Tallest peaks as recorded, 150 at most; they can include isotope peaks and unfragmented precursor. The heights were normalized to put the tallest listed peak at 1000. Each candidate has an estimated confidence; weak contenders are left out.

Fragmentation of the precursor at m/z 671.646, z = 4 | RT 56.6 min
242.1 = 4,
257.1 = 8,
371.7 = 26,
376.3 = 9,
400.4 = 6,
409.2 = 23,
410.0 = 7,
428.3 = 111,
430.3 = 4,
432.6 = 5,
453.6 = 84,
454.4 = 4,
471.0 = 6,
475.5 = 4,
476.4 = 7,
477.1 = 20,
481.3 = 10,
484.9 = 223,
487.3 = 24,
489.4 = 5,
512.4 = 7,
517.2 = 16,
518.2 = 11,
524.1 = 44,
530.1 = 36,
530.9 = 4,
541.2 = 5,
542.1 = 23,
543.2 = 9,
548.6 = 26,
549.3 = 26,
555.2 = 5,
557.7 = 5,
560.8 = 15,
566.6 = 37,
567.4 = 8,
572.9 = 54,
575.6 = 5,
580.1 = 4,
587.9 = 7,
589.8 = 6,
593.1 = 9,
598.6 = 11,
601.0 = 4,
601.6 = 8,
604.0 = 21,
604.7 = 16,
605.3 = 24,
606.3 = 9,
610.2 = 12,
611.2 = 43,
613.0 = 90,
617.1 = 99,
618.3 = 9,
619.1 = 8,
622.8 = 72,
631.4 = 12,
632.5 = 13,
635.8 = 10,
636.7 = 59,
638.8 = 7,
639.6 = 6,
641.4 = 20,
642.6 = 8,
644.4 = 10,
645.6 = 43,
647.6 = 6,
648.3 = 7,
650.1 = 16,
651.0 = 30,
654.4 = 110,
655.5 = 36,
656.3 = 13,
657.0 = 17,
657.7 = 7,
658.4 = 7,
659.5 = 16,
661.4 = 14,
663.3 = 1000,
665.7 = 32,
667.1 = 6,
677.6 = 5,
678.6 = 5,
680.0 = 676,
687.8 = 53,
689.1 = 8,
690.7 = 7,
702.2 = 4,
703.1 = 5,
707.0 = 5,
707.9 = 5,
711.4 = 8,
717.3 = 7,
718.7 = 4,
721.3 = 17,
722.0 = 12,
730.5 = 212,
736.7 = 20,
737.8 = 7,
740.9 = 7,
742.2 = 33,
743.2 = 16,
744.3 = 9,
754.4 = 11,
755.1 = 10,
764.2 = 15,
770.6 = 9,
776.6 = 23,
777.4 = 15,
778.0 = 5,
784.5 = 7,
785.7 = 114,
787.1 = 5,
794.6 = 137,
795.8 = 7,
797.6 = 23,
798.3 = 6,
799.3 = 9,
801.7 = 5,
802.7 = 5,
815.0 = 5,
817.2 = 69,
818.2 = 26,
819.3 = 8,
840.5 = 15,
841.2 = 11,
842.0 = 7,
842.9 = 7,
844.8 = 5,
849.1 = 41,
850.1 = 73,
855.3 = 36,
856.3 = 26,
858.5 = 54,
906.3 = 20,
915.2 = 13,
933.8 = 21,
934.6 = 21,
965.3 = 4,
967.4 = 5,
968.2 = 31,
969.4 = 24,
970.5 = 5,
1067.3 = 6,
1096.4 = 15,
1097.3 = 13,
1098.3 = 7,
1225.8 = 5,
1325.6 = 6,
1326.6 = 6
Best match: (+229.16)-SLSPQLLQQTPSK(+229.16)PDGATK(+229.16) 0.99
Modified residues: a TMT 6/10/11-plex tag on the N-terminus, a TMT 6/10/11-plex tag on K13 and a TMT 6/10/11-plex tag on K19 | Chemical formula: C110[13C]12H206N27[15N]3O36 | Bonds covered: 7 of 18 | Measured neutral mass: 2682.555 Da | Order not shown by the fragments: S1-L6, P11-K13, P14-D15, G16-K19
Fragment annotation: y6++ at 409.2; b6++ at 428.3; y9+++ at 453.6; b7++ at 484.9; b9-H2O++ at 604.0; y4 at 605.3; y4 13C at 606.3; b9++ at 613.0; b10-H2O++ at 654.4; b10++ at 663.3; y9++ at 680.0; y10++ at 730.5; y11-H2O++ at 785.7; y11++ at 794.6; y12++ at 858.5

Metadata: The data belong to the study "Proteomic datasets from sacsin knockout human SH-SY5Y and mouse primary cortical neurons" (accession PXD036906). Taxonomy: Mus musculus. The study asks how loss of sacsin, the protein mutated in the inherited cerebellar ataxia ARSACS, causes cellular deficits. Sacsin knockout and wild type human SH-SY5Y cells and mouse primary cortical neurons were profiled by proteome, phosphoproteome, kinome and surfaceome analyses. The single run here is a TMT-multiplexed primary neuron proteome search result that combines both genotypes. The digesting enzyme was trypsin. Fragmentation: CID. Fragment masses are of low resolution, good to about 0.5 m/z.